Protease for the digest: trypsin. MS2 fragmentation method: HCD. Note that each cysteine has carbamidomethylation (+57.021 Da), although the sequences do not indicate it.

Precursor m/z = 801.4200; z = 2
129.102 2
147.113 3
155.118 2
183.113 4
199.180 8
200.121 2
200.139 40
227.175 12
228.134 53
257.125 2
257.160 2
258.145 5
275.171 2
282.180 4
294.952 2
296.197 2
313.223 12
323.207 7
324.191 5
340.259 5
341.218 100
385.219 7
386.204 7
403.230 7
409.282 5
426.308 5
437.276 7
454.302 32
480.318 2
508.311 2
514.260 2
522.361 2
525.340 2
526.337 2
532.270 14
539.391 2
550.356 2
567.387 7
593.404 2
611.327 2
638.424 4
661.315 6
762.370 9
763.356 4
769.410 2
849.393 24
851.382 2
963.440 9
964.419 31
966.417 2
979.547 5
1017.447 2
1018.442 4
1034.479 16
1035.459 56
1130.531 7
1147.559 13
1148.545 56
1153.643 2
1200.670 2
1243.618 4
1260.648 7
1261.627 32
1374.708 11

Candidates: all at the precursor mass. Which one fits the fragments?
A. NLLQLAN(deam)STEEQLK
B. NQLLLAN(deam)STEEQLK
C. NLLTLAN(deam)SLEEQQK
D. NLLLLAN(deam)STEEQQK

The answer is NLLLLAN(deam)STEEQQK, option D. Per candidate, the matched b and y ions number 5 for A, 1 for B, 9 for C and 17 for D.

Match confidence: near certain
Peak labels:
- 129.102: y1-18
- 147.113: y1
- 199.180: internal-LL-28
- 200.139: a2
- 227.175: internal-LL
- 228.134: b2
- 257.125: internal-QQ
- 257.160: y2-18
- 258.145: y2-17
- 275.171: y2
- 313.223: a3
- 323.207: b3-18
- 324.191: b3-17
- 340.259: internal-LLL
- 341.218: b3
- 385.219: y3-18
- 386.204: y3-17
- 403.230: y3
- 426.308: a4
- 437.276: b4-17
- 454.302: b4
- 514.260: y4-18
- 532.270: y4
- 539.391: a5
- 550.356: b5-17
- 567.387: b5
- 638.424: b6
- 661.315: y5
- 762.370: y6
- 849.393: y7
- 964.419: y8
- 1017.447: y9-18
- 1035.459: y9
- 1130.531: y10-18
- 1148.545: y10
- 1243.618: y11-18
- 1261.627: y11
- 1374.708: y12